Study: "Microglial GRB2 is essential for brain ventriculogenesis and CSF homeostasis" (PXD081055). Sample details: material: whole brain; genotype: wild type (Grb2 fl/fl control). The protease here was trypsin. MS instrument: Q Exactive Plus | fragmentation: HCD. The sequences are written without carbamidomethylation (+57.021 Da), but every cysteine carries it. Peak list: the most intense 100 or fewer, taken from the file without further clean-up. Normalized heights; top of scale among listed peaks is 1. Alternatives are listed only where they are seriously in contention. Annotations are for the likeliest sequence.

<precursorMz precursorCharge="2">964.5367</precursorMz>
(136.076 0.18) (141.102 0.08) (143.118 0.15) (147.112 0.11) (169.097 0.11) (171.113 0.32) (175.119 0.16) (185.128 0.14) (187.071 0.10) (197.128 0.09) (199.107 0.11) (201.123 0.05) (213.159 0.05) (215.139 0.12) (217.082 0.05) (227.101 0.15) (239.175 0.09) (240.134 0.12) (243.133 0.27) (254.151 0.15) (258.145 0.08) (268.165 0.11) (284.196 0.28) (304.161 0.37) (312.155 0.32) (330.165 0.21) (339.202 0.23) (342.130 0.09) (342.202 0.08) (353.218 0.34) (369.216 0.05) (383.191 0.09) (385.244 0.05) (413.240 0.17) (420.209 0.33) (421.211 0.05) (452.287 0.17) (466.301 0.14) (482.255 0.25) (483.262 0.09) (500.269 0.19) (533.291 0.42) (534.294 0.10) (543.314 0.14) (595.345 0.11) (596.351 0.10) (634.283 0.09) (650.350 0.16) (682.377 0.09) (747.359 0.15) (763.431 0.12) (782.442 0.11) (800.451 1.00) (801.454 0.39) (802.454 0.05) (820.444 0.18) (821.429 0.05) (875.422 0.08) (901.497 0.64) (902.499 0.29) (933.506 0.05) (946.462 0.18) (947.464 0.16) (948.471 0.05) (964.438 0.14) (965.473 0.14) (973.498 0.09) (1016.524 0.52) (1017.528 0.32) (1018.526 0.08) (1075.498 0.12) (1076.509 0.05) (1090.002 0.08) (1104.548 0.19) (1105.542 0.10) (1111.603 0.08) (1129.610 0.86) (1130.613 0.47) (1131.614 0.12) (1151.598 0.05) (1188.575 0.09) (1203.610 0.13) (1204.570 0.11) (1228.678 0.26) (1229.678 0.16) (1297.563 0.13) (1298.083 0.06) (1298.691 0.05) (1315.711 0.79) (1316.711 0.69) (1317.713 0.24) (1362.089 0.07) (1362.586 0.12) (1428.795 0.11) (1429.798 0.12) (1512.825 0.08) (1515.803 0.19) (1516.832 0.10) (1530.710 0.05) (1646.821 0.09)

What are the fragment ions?
y1 147.112
y4 420.209
y5 533.291
y8 800.451
y9 901.497
y10 1016.524
y11 1129.610
y12 1228.678
y13 1315.711
y14 1428.795
b2 171.113
b3 284.196
b4 413.240
b5 500.269
y2-H2O 258.145
y8-H2O 782.442
y11-H2O 1111.603
y13-NH3 1298.691
b5-H2O 482.255
b6-H2O 595.345
b7-H2O 682.377
a2 143.118
a4 385.244
int GE 187.071
int TP 199.107
int SI 201.123
int VL 213.159
int LE-CO 215.139
int ES 217.082
int LE 243.133
int PGI 268.165
int LES-H2O 312.155
int LES 330.165
int VLE 342.202
y4 13C 421.211
b5-H2O 13C 483.262
y5 13C 534.294
y8 13C 801.454
y8 13C2 802.454
y9 13C 902.499
y10 13C 1017.528
y10 13C2 1018.526
y11 13C 1130.613
y11 13C2 1131.614
y12 13C 1229.678
y13 13C 1316.711
y13 13C2 1317.713
y14 13C 1429.798

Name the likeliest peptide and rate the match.
AVLESISVIDTPGILSGEK, high

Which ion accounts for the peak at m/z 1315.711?
m/z: 1315.711 | Ion: y13 | Description: the last 13 residues (SVIDTPGILSGEK), charge 1+

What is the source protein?
EH domain-containing protein 3 (Ehd3, Q9QXY6), residues 144 to 162.

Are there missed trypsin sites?
None were missed.

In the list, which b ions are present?
b2, b3, b4 and b5.